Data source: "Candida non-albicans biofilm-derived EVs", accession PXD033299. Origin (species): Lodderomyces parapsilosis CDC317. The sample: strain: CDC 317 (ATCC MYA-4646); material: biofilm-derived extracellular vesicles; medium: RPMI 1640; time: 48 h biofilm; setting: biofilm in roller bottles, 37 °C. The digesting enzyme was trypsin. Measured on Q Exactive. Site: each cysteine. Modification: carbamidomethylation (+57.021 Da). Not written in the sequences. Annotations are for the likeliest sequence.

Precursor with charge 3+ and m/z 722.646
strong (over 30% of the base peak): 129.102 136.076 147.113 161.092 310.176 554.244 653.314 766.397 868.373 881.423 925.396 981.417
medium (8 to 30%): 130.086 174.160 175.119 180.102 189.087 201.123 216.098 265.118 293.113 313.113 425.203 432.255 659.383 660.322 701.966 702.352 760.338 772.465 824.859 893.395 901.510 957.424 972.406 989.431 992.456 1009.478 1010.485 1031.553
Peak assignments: none made
Best candidate: unknown